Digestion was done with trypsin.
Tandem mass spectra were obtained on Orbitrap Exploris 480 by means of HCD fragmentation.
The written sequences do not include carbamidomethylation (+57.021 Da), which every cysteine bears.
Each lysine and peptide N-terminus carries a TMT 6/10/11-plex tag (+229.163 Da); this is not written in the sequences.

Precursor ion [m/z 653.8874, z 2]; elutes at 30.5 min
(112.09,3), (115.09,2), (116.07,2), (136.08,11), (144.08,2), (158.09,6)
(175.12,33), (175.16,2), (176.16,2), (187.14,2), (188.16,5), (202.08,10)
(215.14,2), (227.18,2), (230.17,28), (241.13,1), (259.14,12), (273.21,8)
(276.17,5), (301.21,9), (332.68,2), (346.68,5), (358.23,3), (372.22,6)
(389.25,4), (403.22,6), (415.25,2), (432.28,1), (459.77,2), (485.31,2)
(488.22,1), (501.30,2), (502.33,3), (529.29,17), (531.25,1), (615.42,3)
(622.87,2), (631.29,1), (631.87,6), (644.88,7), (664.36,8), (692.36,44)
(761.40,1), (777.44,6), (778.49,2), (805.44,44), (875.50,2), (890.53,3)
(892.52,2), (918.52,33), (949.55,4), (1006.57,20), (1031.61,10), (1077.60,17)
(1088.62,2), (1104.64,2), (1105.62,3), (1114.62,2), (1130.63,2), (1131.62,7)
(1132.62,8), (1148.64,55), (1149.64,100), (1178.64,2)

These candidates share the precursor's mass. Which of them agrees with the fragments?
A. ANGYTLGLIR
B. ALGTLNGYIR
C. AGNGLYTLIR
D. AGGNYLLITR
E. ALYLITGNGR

(D)
Matched fragment ions of the b and y series: 5 for A, 3 for B, 9 for C, 16 for D and 3 for E.

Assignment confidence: 99%
What each peak is:
| m/z | ion |
|---|---|
| 112.09 | imm R-17 |
| 136.08 | imm Y |
| 158.09 | y1-17 |
| 175.12 | y1 |
| 187.14 | internal IT-28 |
| 215.14 | internal IT |
| 227.18 | internal LL |
| 230.17 | tag ion |
| 259.14 | y2-17 |
| 273.21 | a1 |
| 276.17 | y2 |
| 301.21 | b1 |
| 358.23 | b2 |
| 372.22 | y3-17 |
| 389.25 | y3 |
| 415.25 | b3 |
| 485.31 | y4-17 |
| 501.30 | a4 |
| 502.33 | y4 |
| 529.29 | b4 |
| 615.42 | y5 |
| 644.88 | precursor-18^2 |
| 664.36 | a5 |
| 692.36 | b5 |
| 777.44 | a6 |
| 805.44 | b6 |
| 875.50 | y7-17 |
| 890.53 | a7 |
| 892.52 | y7 |
| 918.52 | b7 |
| 949.55 | y8 |
| 1006.57 | y9 |
| 1031.61 | b8 |